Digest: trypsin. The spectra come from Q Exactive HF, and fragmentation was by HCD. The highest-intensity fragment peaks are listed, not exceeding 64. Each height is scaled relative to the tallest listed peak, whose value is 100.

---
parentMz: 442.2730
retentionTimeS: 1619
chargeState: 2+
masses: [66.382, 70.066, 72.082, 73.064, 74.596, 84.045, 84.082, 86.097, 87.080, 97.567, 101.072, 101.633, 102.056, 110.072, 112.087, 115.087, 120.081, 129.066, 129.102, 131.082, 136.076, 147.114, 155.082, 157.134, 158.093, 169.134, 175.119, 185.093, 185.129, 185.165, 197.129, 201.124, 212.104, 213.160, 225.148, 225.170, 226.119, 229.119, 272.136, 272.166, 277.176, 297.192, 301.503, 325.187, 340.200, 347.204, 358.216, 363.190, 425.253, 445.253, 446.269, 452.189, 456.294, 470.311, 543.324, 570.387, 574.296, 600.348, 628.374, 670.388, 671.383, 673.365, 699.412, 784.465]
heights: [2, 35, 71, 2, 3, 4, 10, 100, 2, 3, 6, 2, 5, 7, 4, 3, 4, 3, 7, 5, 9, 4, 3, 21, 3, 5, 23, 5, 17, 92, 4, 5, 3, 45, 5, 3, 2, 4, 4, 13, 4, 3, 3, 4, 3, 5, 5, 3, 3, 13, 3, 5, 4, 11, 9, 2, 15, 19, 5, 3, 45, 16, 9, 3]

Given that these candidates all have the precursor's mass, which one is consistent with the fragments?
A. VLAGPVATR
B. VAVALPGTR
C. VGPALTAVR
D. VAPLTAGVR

Answer: A
Matched b and y ions per candidate: 9 for A, 4 for B, 4 for C and 2 for D.

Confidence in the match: highly likely, 90%
Lower-ranked matches: VIAGPVATR | less likely, 5%
Matched peaks (first sequence):
ion	m/z
y1	175.119
y3	347.204
y4	446.269
y5	543.324
y5²⁺	272.166
y6	600.348
y7	671.383
y8	784.465
b2	213.160
y1-NH3	158.093
a2	185.165
internal AG-CO	101.072
internal AG	129.066
internal GP	155.082
internal LA-CO	157.134
internal PV-CO	169.134
internal LA	185.129
internal PV	197.129
internal AGP	226.119
internal AGPV	325.187
imm(P)	70.066
imm(V)	72.082
imm(L/I)	86.097
imm(R-NH3)	112.087